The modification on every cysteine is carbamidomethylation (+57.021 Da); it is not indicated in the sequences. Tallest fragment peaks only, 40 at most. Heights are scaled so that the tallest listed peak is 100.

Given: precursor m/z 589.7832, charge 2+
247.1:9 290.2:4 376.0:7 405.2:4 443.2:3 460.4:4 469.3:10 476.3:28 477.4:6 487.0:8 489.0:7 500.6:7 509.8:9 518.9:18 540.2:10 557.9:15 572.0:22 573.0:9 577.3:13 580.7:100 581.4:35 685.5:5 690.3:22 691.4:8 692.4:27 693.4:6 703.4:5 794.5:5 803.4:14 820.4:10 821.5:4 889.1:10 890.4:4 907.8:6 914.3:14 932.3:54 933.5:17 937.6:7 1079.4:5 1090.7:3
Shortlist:
  VM[+15.9949]EIVDADE[+14.0157]K (prob. 90%)
Molecular formula: C49H83N11O20S
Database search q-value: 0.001
Protein: FACT complex subunit SPT16 (SUPT16H, Q9Y5B9)
Location: 202-211
Taxon: Homo sapiens
Peak annotations:
247.1  b2
290.2  y2
376.0  b3
405.2  y3
476.3  y4
477.4  y4 M+1
489.0  b4
540.2  y9^2
580.7  precursor-H2O^2
685.5  b6-H2O
690.3  y6
691.4  y6 M+1
703.4  b6
803.4  y7
889.1  b8
914.3  y8-H2O
932.3  y8
933.5  y8 M+1
1079.4  y9

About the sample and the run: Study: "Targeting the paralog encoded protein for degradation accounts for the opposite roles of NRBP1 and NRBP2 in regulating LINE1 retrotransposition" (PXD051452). The sample is from Homo sapiens. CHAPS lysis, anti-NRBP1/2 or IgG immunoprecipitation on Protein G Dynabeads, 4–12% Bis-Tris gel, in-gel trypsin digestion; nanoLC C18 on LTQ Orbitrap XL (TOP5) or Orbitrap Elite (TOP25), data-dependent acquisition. enzyme=trypsin. The fragment scans are low resolution (about ±0.5 m/z).